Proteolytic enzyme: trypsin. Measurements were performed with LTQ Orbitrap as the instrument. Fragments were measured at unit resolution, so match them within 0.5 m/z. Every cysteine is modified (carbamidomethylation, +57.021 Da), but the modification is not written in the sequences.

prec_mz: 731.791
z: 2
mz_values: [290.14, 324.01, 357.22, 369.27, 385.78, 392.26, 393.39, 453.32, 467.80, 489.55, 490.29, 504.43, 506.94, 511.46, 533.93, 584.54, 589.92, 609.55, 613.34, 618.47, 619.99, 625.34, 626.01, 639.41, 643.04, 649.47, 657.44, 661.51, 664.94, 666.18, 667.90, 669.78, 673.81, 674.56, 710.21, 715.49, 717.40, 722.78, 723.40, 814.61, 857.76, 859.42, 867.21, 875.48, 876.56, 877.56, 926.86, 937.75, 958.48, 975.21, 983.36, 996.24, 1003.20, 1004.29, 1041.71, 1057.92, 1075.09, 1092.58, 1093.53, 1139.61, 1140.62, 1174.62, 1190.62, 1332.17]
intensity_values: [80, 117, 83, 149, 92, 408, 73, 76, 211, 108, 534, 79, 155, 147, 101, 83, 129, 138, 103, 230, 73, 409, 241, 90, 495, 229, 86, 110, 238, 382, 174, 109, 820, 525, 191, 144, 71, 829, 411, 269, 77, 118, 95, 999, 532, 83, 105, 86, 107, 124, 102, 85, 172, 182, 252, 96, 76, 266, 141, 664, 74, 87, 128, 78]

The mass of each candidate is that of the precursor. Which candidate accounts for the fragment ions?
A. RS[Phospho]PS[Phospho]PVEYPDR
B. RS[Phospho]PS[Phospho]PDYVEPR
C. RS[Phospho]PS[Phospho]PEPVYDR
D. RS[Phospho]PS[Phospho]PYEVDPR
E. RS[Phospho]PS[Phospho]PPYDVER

It's C: RS[Phospho]PS[Phospho]PEPVYDR.

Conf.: high
Ion assignments: 290.14 y2, 453.32 y3, 649.47 y5, 875.48 y7, 1139.61 y9, 324.01 b2, 857.76 y7-H2O, 1041.71 y9-H3PO4, 490.29 b4-H3PO4, 1190.62 b10-H3PO4, 722.78 precursor-H2O^2, 876.56 y7 isotope, 1140.62 y9 isotope